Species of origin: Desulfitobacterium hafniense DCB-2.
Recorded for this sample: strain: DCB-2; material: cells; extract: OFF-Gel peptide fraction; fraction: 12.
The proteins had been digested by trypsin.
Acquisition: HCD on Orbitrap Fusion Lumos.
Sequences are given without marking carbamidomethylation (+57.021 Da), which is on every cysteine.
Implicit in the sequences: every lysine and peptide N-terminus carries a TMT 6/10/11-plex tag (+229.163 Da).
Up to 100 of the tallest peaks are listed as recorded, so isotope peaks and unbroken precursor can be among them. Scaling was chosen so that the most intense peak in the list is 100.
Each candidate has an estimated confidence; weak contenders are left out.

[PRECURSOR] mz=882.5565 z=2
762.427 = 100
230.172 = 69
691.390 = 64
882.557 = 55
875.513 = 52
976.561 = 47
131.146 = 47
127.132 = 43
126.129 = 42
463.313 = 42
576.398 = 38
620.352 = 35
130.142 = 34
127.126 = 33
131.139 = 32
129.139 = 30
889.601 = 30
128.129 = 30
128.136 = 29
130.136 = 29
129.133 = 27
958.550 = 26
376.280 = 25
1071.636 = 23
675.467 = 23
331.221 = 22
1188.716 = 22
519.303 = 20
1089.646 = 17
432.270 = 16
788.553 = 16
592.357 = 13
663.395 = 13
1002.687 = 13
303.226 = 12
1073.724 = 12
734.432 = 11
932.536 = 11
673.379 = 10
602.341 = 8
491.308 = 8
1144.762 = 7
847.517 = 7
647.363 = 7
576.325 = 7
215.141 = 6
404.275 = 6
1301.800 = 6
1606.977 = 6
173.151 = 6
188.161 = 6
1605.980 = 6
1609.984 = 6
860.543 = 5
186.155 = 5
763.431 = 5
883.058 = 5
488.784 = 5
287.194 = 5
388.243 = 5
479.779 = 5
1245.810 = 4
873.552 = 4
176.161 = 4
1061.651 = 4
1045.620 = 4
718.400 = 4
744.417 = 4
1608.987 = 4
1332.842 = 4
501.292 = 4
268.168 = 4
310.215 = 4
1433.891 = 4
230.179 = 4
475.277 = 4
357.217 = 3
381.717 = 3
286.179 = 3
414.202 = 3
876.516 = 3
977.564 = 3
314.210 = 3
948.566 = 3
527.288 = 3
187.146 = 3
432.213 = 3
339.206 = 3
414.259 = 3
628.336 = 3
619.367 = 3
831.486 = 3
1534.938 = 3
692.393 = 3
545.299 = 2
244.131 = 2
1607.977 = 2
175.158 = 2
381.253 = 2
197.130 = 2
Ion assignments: reporter ion (126.129), reporter ion (127.126), reporter ion (127.132), reporter ion (128.129), reporter ion (128.136), reporter ion (129.133), reporter ion (129.139), reporter ion (130.136), reporter ion (130.142), reporter ion (131.139), reporter ion (131.146), internal IT-CO (187.146), internal IT-H2O (197.130), internal IT (215.141), intact tag (230.172), internal TAA (244.131), internal AIT-H2O (268.168), internal AIT (286.179), a1 (303.226), internal TLV (314.210), b1 (331.221), internal TAAI (357.217), y1 (376.280), a2 (404.275), b2-H2O (414.259), b2 (432.270), y2 (463.313), a3 (491.308), b3-H2O (501.292), b3 (519.303), y3 (576.398), a4 (592.357), b4-H2O (602.341), b4 (620.352), a5 (663.395), b5-H2O (673.379), y4 (675.467), b5 (691.390), b5+i (692.393), a6 (734.432), b6-H2O (744.417), b6 (762.427), b6+i (763.431), y5 (788.553), a7 (847.517), p-H2O(2+) (873.552), b7 (875.513), b7+i (876.516), p(2+) (882.557), p(2+)+i (883.058), y6 (889.601), a8 (948.566), b8-H2O (958.550), b8 (976.561), b8+i (977.564), y7 (1002.687), a9 (1061.651), b9-H2O (1071.636), y8 (1073.724), b9 (1089.646), y9 (1144.762), b10 (1188.716), y10 (1245.810), b11 (1301.800), y11 (1332.842), y12 (1433.891)
Assignment: TTSTAAITLVLSK (prob. 0.99)
Calculated monoisotopic mass: 1763.0810 Da
Precursor mass error: +9.9 ppm
Bond coverage: 12 of 12
Source protein: Elongation factor Tu (tuf, B8G1W4)
Observed mass: 1763.098 Da
Residues whose order the peaks leave open: none